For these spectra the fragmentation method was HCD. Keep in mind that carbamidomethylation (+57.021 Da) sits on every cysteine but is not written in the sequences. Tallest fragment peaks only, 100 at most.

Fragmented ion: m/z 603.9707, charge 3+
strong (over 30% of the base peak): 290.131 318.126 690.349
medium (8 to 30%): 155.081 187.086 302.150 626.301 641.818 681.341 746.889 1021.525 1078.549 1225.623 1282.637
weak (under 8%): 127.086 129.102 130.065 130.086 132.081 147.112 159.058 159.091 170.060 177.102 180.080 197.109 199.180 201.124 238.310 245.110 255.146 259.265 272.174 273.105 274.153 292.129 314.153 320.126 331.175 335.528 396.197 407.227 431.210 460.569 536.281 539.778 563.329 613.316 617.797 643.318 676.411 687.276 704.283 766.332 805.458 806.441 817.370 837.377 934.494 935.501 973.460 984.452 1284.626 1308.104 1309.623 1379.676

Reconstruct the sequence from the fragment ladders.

With a charge of 3+, the precursor at m/z 603.9707 amounts to 1808.890 Da as a neutral molecule.

y ladder as read from the C-terminus, with water plus a proton (19.018) as the base:
y1 147.112: +128.094 = K
y3 407.227: +260.115 = a gap, perhaps L/I + M(+15.99), or P + Y
y4 563.329: +156.102 = R
y5 676.411: +113.082 = L/I
y6 805.458: +129.047 = E
y7 934.494: +129.036 = E
y8 1021.525: +87.031 = S
y9 1078.549: +57.024 = G
y10 1225.623: +147.074 = F
y11 1282.637: +57.014 = G
y12 1379.676: +97.039 = P
Taking the last y ion from MH+ leaves 430.22 = an unread stretch

From a start of one proton (1.007), the b ions read from the N-terminal end:
b2 318.126: +317.119 = a gap, perhaps M + W
b3 431.210: +113.084 = L/I

So far the sequence reads [gap 317.119]LPGFGSEELR[gap 260.115]K, with masses in place of the unread parts. L = Leu or Ile.

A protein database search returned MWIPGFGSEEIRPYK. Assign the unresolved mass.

MW accounts for the 317.119 gap (calc. 317.120).
PY accounts for the 260.115 gap (calc. 260.116).
Calculated mass 1808.892 Da; observed 1808.890 Da.

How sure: 0.99
Marked peaks:
y(1)+ +K	147.112
y(3)+ +PY	407.227
y(4)+ +R	563.329
y(5)+ +I	676.411
y(6)+ +E	805.458
y(7)+ +E	934.494
y(8)+ +S	1021.525
y(9)+ +G	1078.549
y(9)++	539.778
y(10)+ +F	1225.623
y(10)++	613.316
y(11)+ +G	1282.637
y(11)++	641.818
y(12)+ +P	1379.676
y(12)++	690.349
y(12)+++	460.569
y(13)++ +I	746.889
b(2)+ +MW	318.126
b(3)+ +I	431.210
y(1)-H2O+	129.102
y(1)-NH3+	130.086
y(12)-H2O++	681.341
a(2)+	290.131
internal PG-CO	127.086
internal PG	155.081
internal FGS	292.129
internal PGF	302.150
immonium W	159.091